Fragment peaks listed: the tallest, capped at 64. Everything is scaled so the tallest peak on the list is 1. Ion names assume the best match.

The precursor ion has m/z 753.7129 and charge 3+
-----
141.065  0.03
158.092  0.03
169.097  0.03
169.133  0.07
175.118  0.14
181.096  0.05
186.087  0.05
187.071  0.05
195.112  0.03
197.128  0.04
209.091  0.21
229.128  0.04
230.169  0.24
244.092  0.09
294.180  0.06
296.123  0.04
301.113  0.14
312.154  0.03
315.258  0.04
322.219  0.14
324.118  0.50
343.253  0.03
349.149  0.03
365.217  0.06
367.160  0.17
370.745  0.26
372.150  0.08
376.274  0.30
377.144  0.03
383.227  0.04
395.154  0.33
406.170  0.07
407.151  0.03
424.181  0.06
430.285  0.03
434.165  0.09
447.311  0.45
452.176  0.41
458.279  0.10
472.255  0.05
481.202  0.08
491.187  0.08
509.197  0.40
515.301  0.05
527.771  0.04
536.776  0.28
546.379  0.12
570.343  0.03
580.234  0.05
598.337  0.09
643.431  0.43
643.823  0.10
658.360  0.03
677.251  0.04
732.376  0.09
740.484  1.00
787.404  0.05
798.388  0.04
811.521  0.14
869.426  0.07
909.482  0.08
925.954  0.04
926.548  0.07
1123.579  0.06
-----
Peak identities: {"158.092": "y1-17", "175.118": "y1", "229.128": "y2-17", "230.169": "tag ion", "315.258": "a1", "343.253": "b1", "430.285": "a2", "458.279": "b2", "472.255": "y8^2", "515.301": "b3", "527.771": "y9-18^2", "536.776": "y9^2", "598.337": "b4-64", "643.823": "y11^2", "658.360": "y6", "732.376": "parent-64^3", "787.404": "y7", "909.482": "b7-64", "1123.579": "b9-64"}
Top candidate: [+229.1629]-LDGM[+15.9949]PVDVDEREQANVAR [very likely, 90%]
Monoisotopic mass: 2258.1164 Da | Precursor error: +0.2 ppm | Share of listed intensity explained: 19% | Cleavages seen: 9 of 17 | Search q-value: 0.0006 | Source protein: Dynein axonemal light chain 1 (LC1, Q9XHH2) | Protein positions: 179-196 | Species: Chlamydomonas reinhardtii | Neutral mass: 2258.117 Da | Order taken from the database: M4-D7, V8-D9, Q13-A17

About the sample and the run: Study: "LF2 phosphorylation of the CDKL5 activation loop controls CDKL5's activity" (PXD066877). The material is from Chlamydomonas reinhardtii. The study asks how the kinase CDKL5 (LF5) is activated by LF2 and how its loss changes cilia in Chlamydomonas. Purified flagella from wild type and lf5 mutant cells, along with CDKL5 mutant and rescued strains, were compared by TMT-labelled proteomics and phosphoproteomics. Each run holds a TMT mix of several strains. Flagella proteins separated by SDS-PAGE, in-gel trypsin digestion, TMT 6-plex labelling, high-pH reversed-phase fractionation (8 fractions) or Fe-NTA phosphopeptide enrichment; nanoLC C18 on Q Exactive Plus or Orbitrap Fusion. Experimental condition: method: TMT 6-plex, Q Exactive Plus. Digestion was done with trypsin. The data were collected using HCD fragmentation.